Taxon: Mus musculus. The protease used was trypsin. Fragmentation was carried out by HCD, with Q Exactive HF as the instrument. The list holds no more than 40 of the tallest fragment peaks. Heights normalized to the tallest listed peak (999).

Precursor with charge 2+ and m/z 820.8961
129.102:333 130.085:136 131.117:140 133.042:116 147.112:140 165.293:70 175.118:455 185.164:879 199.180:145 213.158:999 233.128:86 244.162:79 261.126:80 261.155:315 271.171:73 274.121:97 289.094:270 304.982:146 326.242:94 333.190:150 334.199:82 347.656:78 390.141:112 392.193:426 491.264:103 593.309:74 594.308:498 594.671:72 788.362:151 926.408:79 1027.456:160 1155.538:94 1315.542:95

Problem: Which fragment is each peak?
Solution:
y1-H2O 129.102
y1-NH3 130.085
Imm-C(cam) 133.042
y1 147.112
a2 185.164
b2 213.158
y2 261.155
LC(cam) internal 274.121
C(cam)Q internal 289.094
b3 326.242
C(cam)QT internal 390.141
y3 392.193
y4 491.264
y7 926.408
y8 1027.456
y9 1155.538
y10 1315.542

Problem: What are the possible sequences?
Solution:
- VILC(cam)QTC(cam)QFVMNK	99%

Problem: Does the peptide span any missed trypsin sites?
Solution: Zero.

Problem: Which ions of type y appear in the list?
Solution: y1, y2, y3, y4, y7, y8, y9 and y10.